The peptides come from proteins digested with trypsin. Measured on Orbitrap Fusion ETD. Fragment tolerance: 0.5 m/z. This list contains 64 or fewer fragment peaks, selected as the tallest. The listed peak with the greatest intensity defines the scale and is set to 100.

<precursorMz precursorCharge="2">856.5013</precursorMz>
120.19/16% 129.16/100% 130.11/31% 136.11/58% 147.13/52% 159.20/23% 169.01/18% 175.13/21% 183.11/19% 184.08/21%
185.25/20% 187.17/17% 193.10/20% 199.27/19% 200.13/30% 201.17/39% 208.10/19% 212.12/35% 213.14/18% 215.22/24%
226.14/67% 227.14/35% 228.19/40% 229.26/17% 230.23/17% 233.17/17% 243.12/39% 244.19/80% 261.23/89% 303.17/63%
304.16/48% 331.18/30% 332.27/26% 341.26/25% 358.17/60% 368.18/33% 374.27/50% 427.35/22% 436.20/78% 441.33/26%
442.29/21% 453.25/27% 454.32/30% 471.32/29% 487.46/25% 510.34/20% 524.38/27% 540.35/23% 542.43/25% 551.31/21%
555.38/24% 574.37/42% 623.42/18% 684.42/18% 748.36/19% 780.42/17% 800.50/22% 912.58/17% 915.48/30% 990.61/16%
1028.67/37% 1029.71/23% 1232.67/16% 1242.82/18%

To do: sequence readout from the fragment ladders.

From precursor m/z 856.5013 and charge 2+, the neutral mass comes to 1710.988 Da.

y series | from C-terminus | start H2O + H+ (19.018):
y1 147.13: +128.11 = K/Q
y2 261.23: +114.10 = N
y3 374.27: +113.04 = L/I
y4 487.46: +113.19 = L/I
y5 574.37: +86.91 = S
y7 800.50: +226.13 = a gap (could be E + P, or L/I + L/I, in either order)
y8 915.48: +114.98 = D
y9 1028.67: +113.19 = L/I
Interval from the last y ion to the full peptide (MH+): 683.33 = an unread stretch

b ladder as read from the N-terminus, with a proton (1.007) as the base:
b2 244.19: +243.18 = a gap (could be D + K/Q, or E + N, or G + W, or R + S, in either order)
b3 358.17: +113.98 = N
b4 471.32: +113.15 = L/I
b6 684.42: +213.10 = a gap (could be G + R, or N + V, in either order)
b8 912.58: +228.16 = a gap (could be D + L/I, or E + V, or M + P, or N + N, in either order)

Reading, N- to C-terminus: [243.18]NL[213.10]LD[226.13]SLLN(K/Q) (unresolved stretches are given as masses). Any L could be I.

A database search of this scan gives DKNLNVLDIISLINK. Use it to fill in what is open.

DK weighs 243.122, for the gap of 243.18.
NV weighs 213.111, for the gap of 213.10.
II weighs 226.168, for the gap of 226.13.
Whole peptide: calculated 1710.988 Da, measured 1710.988.

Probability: 99%
Peak labels: 129.16 (y1-H2O), 147.13 (y1), 226.14 (b2-H2O), 243.12 (y2-H2O), 244.19 (b2), 261.23 (y2), 341.26 (b3-NH3), 358.17 (b3), 374.27 (y3), 453.25 (b4-H2O), 454.32 (b4-NH3), 471.32 (b4), 487.46 (y4), 574.37 (y5), 684.42 (b6), 780.42 (b7-NH3), 800.50 (y7), 912.58 (b8), 915.48 (y8), 1028.67 (y9), 1029.71 (y9 isotope)